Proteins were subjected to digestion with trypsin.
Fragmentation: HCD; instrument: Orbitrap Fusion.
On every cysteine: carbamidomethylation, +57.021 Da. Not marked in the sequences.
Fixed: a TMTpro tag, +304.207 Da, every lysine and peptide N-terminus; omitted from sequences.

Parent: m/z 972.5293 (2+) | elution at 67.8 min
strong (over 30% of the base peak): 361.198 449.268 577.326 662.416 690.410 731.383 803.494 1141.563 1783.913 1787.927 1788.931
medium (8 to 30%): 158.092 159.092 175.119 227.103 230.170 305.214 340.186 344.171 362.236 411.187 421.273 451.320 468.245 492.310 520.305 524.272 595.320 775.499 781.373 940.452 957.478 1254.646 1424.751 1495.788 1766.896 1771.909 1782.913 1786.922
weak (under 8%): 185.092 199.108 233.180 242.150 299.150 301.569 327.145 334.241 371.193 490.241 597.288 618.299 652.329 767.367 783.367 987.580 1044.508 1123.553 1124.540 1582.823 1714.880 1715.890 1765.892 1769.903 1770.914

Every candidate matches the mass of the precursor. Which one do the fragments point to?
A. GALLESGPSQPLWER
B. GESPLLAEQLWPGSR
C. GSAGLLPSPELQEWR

GSAGLLPSPELQEWR, choice C.

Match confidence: firm, 99%
Explained peaks: {"y1": 175.119, "y2": 361.198, "y3": 490.241, "y4": 618.299, "y5": 731.383, "y7": 957.478, "y8": 1044.508, "y9": 1141.563, "y10": 1254.646, "y12": 1424.751, "y13": 1495.788, "y14": 1582.823, "b1": 362.236, "b2": 449.268, "b3": 520.305, "b4": 577.326, "b5": 690.410, "b6": 803.494, "b8": 987.580, "y1-17": 158.092, "y2-17": 344.171, "y7-17": 940.452, "y9-18": 1123.553, "y9-17": 1124.540, "a1": 334.241, "a2": 421.273, "a3": 492.310, "a5": 662.416, "a6": 775.499, "internal-PS": 185.092, "internal-PE-28": 199.108, "internal-PE": 227.103, "internal-LQ": 242.150, "internal-PEL": 340.186, "internal-ELQ": 371.193, "internal-PSPE": 411.187, "internal-PELQ": 468.245, "internal-PSPEL": 524.272, "internal-PELQE": 597.288, "internal-PSPELQ": 652.329, "internal-PELQEW": 783.367, "immonium W": 159.092, "whole tag": 305.214}